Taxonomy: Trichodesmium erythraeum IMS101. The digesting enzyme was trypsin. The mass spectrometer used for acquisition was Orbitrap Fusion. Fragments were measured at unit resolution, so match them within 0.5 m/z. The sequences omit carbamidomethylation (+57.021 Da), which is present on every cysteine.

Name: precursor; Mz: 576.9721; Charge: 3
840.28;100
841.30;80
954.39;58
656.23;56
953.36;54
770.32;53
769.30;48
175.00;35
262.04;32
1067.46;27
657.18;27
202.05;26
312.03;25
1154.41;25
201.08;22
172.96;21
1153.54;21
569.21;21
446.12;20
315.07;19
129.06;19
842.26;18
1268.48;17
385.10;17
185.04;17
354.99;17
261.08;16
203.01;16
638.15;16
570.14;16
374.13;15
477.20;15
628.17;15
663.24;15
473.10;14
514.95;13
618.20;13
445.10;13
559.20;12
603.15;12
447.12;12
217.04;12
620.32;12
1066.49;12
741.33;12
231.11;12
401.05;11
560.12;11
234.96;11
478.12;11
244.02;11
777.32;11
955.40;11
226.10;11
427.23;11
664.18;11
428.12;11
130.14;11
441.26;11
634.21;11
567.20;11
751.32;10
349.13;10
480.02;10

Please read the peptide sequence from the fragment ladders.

With m/z 576.9721 and charge 3+, the precursor has a neutral mass of 1727.894 Da.

y ions, from the C-terminus, starting at water plus a proton (19.018):
y1 175.00: +155.98 = R
y2 312.03: +137.03 = H
y3 441.26: +129.23 = E
y4 569.21: +127.95 = K/Q
y5 656.23: +87.02 = S
y6 769.30: +113.07 = L/I
y7 840.28: +70.98 = A
y8 953.36: +113.08 = L/I
y9 1066.49: +113.13 = L/I
y10 1153.54: +87.05 = S
Subtracting the last y ion from MH+: 575.36 = residues not identified by this step

From a start of one proton (1.007), the b ions read from the N-terminal end:
b2 201.08: +200.07 = a gap that fits A + E, or L/I + S, or T + V (order open)
b3 315.07: +113.99 = N
b(n) 663.24: +348.17 = residues not identified by this step

Between the cleavages of b 315.07 and y 1153.54, by the precursor mass: 261.30 = a gap that fits C(+57.02) + T, or F + N, or M(+15.99) + N (order open)

What the steps support is [200.07]N[261.30]SLLALS(K/Q)EHR; they leave the rest open. I and L are not distinguished.

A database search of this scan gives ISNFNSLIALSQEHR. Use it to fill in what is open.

Gap 200.07 -> IS (200.116)
Gap 261.30 -> FN (261.111)
Its calculated mass is 1727.895 Da, and the precursor gives 1727.894.

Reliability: 99%
Peaks accounted for:
172.96 → a2
175.00 → y1
201.08 → b2
312.03 → y2
315.07 → b3
385.10 → y6^2+ or y10^3+
441.26 → y3
445.10 → b4-17 or b8^2+
477.20 → y8^2+
559.20 → b5-17
569.21 → y4
634.21 → y11^2+
656.23 → y5
657.18 → y5 isotope
663.24 → b6
751.32 → y6-18
769.30 → y6
840.28 → y7
953.36 → y8
1066.49 → y9
1153.54 → y10